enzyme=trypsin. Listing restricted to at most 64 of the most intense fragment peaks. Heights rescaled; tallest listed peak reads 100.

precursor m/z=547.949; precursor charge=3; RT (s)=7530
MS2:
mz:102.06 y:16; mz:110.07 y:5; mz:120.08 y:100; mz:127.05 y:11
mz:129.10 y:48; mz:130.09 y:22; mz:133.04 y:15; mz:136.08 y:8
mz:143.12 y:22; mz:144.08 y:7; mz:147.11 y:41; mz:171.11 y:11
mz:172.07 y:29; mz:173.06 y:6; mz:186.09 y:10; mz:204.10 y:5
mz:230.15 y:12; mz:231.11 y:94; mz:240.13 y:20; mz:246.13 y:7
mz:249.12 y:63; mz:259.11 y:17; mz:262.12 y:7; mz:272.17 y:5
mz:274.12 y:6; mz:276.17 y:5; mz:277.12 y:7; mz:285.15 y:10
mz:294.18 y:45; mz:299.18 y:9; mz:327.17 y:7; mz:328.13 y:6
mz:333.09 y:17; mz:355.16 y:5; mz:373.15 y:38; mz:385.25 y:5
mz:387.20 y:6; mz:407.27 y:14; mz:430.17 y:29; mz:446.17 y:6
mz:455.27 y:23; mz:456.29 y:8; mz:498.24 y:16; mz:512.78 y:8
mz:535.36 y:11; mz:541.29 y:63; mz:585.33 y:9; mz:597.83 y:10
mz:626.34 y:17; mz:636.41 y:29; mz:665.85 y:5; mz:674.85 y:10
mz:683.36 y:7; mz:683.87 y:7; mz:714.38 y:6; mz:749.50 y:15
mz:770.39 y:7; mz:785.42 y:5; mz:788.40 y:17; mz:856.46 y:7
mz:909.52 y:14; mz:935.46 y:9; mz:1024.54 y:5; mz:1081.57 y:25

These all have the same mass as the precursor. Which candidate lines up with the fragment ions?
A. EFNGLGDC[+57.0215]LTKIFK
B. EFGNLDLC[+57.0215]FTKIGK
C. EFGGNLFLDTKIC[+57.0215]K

EFNGLGDC[+57.0215]LTKIFK, option A. Count of matched b and y ions: 15 for A, 6 for B and 6 for C.

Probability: 0.99
Peaks accounted for:
m/z 102.06: a1
m/z 120.08: Imm-F
m/z 129.10: y1-H2O
m/z 130.09: y1-NH3
m/z 133.04: Imm-C(cam)
m/z 143.12: int(GL-CO)
m/z 144.08: int(NG-CO)
m/z 147.11: y1
m/z 171.11: int(GL)
m/z 172.07: int(NG)
m/z 173.06: int(GD)
m/z 230.15: int(TK)
m/z 246.13: int(C[+57.0215]L-CO)
m/z 249.12: a2
m/z 259.11: b2-H2O
m/z 262.12: int(FN)
m/z 274.12: int(C[+57.0215]L)
m/z 276.17: y2-H2O
m/z 277.12: b2
m/z 285.15: int(NGL)
m/z 294.18: y2
m/z 333.09: int(GDC[+57.0215])
m/z 373.15: b3-H2O
m/z 407.27: y3
m/z 430.17: b4-H2O
m/z 446.17: int(LGDC[+57.0215])
m/z 455.27: y7++
m/z 512.78: y8++
m/z 535.36: y4
m/z 541.29: y9++
m/z 597.83: y10++
m/z 626.34: y11++
m/z 636.41: y5
m/z 674.85: y12-NH3++
m/z 683.36: y12++
m/z 683.87: y12++ isotope
m/z 749.50: y6
m/z 909.52: y7
m/z 1081.57: y9
Further peaks fit a co-eluting peptide: LAFLNVQAAEEALPR (3+), giving y2 272.17, y3 385.25, y4 456.29, y5 585.33, y6 714.38, y7 785.42